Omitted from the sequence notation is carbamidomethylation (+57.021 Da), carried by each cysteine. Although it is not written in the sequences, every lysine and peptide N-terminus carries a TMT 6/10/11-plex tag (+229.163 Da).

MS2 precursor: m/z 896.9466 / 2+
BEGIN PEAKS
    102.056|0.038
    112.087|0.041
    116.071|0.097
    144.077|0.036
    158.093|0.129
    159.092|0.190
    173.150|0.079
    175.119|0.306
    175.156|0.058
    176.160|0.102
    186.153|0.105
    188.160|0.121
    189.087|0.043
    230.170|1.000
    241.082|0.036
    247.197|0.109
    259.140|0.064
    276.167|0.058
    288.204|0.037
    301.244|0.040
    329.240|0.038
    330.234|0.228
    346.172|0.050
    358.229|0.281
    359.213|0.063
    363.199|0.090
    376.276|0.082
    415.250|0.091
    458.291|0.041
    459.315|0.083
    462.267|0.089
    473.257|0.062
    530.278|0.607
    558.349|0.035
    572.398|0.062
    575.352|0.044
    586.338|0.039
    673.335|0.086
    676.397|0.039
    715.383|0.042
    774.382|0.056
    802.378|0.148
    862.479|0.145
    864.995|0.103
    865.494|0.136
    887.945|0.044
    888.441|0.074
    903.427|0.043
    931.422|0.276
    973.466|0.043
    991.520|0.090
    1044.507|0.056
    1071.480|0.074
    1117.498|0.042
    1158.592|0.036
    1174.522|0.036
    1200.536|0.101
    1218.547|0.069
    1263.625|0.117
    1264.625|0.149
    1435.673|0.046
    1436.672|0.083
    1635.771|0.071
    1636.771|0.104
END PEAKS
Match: QGDE(me)EEWTIVSTR
Match probability: 85%
Modified residues: methylation on E4
Formula: C74[13C]4H122N19[15N]O28
Theoretical neutral mass: 1791.8842 Da
Backbone bonds with an ion: 12 of 12
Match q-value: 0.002
Protein: Titin (Ttn, A2ASS6)
Organism: Mus musculus
Neutral mass: 1791.879 Da
Order not shown by the fragments: none
Peak labels: 175.119 [y1] | 276.167 [y2] | 363.199 [y3] | 462.267 [y4] | 575.352 [y5] | 676.397 [y6] | 862.479 [y7] | 991.520 [y8] | 1263.625 [y10] | 1435.673 [y12] | 358.229 [b1] | 415.250 [b2] | 530.278 [b3] | 673.335 [b4] | 802.378 [b5] | 931.422 [b6] | 1117.498 [b7] | 1218.547 [b8] | 158.093 [y1-NH3] | 259.140 [y2-NH3] | 346.172 [y3-NH3] | 1200.536 [b8-H2O] | 330.234 [a1] | 774.382 [a5] | 903.427 [a6] | 887.945 [p-H2O^2+] | 888.441 [p-NH3^2+] | 189.087 [ST internal] | 102.056 [imm E] | 112.087 [imm R-NH3] | 159.092 [imm W] | 230.170 [whole tag] | 1264.625 [y10 isotope]

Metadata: Species of origin: Mus musculus. Conditions of this sample: strain: C57BL/6 background; material: tibialis anterior muscle; health: mixed: healthy and Duchenne muscular dystrophy models; multiplexed genotypes: wild type, mdx, mdx52 (3 mice each); fraction: IEF fraction 24. Proteolysis was carried out with trypsin. Instrument: Q Exactive; fragmentation: HCD.